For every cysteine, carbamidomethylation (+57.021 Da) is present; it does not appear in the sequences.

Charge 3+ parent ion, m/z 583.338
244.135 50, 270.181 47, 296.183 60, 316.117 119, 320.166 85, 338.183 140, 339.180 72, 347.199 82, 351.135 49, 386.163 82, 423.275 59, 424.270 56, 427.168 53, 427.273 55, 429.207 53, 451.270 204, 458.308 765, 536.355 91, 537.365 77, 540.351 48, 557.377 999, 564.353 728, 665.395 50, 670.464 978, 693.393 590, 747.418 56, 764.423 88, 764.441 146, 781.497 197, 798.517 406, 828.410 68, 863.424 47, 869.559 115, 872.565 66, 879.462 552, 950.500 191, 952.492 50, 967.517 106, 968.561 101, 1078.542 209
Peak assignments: 458.308 y4, 557.377 y5 +V, 670.464 y6 +L, 798.517 y7 +Q, 869.559 y8 +A, 338.183 b3 +HIS, 451.270 b4 +L, 564.353 b5 +L, 693.393 b6 +E, 347.199 b6 2+, 764.423 b7 +A, 879.462 b8 +D, 950.500 b9 +A, 1078.542 b10 +Q, 540.351 y5-NH3, 781.497 y7-NH3, 320.166 b3-H2O, 423.275 a4, 536.355 a5, 665.395 a6, 270.181 internal LVG, 316.117 internal EAD
Suggested sequence: HISLLEADAQLVGLLR (confident, 99%)
Mods: none; Calculated mass: 1746.9992 Da; Explained intensity: 84%; Backbone bonds with an ion: 10 of 15; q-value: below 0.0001; Order taken from the database: H1-S3, G13-R16

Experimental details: Taxonomy: Adineta vaga. Sample details: material: whole animal soluble protein extract. Digestion enzyme: trypsin. Instrument | timsTOF Pro.